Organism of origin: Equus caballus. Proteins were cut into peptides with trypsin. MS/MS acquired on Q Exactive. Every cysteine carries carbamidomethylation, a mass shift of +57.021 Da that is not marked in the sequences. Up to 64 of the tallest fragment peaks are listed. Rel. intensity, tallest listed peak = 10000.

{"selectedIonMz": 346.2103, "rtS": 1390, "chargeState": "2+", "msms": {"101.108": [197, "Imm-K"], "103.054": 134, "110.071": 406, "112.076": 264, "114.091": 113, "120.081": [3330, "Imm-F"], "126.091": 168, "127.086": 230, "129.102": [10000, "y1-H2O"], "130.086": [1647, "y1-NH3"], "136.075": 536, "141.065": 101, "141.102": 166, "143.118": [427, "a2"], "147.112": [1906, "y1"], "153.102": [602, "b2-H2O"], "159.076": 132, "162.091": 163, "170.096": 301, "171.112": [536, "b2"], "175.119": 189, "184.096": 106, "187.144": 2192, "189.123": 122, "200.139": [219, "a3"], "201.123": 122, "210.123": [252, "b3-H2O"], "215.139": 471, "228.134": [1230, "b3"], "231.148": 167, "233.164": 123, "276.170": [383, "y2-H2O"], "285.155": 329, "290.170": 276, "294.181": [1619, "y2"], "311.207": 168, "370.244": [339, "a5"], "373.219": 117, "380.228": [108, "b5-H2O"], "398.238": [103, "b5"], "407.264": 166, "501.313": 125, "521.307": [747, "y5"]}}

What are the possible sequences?
* VAGVAFK	85%

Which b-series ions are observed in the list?
b2, b3 and b5.

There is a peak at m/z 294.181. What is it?
The peak at m/z 294.181 is assigned to y2, which represents the last 2 residues (FK), charge 1+.